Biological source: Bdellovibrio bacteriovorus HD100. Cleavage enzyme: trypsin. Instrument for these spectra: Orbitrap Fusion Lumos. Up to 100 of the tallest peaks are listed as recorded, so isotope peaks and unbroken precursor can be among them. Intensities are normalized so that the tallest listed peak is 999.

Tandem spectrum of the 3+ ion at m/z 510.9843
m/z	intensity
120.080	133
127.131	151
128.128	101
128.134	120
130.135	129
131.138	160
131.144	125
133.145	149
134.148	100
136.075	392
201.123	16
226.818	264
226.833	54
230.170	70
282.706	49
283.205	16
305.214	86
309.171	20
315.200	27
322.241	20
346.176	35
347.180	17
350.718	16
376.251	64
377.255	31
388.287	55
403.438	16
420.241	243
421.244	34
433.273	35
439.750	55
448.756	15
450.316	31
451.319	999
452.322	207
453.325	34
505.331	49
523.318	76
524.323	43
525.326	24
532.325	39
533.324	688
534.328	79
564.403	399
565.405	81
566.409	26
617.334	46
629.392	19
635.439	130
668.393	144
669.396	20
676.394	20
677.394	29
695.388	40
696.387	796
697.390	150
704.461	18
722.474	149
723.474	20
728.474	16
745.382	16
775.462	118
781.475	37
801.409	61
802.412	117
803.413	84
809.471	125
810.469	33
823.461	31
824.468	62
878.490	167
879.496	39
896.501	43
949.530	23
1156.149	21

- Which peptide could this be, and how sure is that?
  [TMTpro]-DLYLSALK[TMTpro]
Est. probability: 0.99

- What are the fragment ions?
  reporter ion at 127.131 | reporter ion at 128.128 | reporter ion at 128.134 | reporter ion at 130.135 | reporter ion at 131.138 | reporter ion at 131.144 | reporter ion at 133.145 | reporter ion at 134.148 | Y immonium at 136.075 | LS internal at 201.123 | y2 2+ at 282.706 | y2 2+ isotope at 283.205 | tag ion at 305.214 | b1 at 420.241 | b1 isotope at 421.244 | y1 at 451.319 | y1 isotope at 452.322 | y1 2nd isotope at 453.325 | a2 at 505.331 | b2 at 533.324 | b2 isotope at 534.328 | y2 at 564.403 | y2 isotope at 565.405 | y2 2nd isotope at 566.409 | y3 at 635.439 | a3 at 668.393 | a3 isotope at 669.396 | b3 at 696.387 | b3 isotope at 697.390 | y4-H2O at 704.461 | y4 at 722.474 | y4 isotope at 723.474 | a4 at 781.475 | b4 at 809.471 | b4 isotope at 810.469 | b5-H2O at 878.490 | b5-H2O isotope at 879.496 | b5 at 896.501 | b6-H2O at 949.530

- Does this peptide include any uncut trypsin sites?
  None present.

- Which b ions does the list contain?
  b1, b2, b3, b4 and b5.

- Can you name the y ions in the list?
  y1, y2, y3 and y4.